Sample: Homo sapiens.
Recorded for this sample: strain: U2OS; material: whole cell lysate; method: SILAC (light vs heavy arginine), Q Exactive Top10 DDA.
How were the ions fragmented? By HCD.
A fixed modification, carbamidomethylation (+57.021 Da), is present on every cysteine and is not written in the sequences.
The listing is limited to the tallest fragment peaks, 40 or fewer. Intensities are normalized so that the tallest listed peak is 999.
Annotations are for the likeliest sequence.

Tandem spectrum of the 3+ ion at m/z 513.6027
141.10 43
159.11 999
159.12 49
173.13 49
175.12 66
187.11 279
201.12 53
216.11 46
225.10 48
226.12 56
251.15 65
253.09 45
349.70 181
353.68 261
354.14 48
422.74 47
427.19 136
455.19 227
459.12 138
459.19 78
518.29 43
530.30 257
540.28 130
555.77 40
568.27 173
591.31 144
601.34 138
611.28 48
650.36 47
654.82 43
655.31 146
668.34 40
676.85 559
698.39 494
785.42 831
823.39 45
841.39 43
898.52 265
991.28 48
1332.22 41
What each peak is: {"y1 +R": 175.12, "y5": 530.30, "y6 +A": 601.34, "y7 +P": 698.39, "y7 2+": 349.70, "y8 +S": 785.42, "y9 +I": 898.52, "y10 2+ +H": 518.29, "y13 2+ +TTD": 676.85, "b2 +SV": 187.11, "b8": 841.39, "y13-NH3 2+": 668.34, "b8-H2O": 823.39, "a2": 159.11, "int. VT-CO": 173.13, "int. VT": 201.12, "int. DH-CO": 225.10, "int. PAG": 226.12, "int. HI": 251.15, "int. DH": 253.09, "int. TDH": 354.14, "int. TTDH": 455.19}
Assignment: SVTTDHISPAGNIAR, confident
Modified residues: none
Theoretical neutral mass: 1537.7849 Da
Mass error: +0.9 ppm
Backbone bonds with an ion: 8 of 14
Species: Homo sapiens
Observed mass: 1537.786 Da
Order not fixed by the main ion series: S1-V2, T3-D5, G11-A14